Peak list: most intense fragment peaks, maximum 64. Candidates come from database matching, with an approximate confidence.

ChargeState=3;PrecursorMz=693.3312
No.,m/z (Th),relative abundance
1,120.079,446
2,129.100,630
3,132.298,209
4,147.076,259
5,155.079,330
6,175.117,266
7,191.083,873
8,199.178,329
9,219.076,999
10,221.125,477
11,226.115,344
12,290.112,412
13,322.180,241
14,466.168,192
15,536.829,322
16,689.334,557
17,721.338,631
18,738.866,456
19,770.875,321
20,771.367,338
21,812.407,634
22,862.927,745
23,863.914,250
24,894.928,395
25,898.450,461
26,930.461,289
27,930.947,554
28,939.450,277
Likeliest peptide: M[+15.9949]AATFVGNSTSIQEM[+15.9949]FRR (0.90)
Molecular formula: C87H140N26O29S2 | Calculated monoisotopic mass: 2076.9721 Da | Precursor mass error: -0.2 ppm | Explained intensity: 53%
Peak labels:
Imm-F 120.079
b2-CH4SO 155.079
y1 175.117
a2 191.083
b2 219.076
b3-CH4SO 226.115
b3 290.112
y12++ 721.338
y13++ 770.875
y15-CH4SO++ 862.927
y15++ 894.928
y16-CH4SO++ 898.450
y16++ 930.461

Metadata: The biological source of the sample is Arabidopsis thaliana. Proteolysis was carried out with trypsin. Fragmentation by HCD; spectra measured on Orbitrap Exploris 480.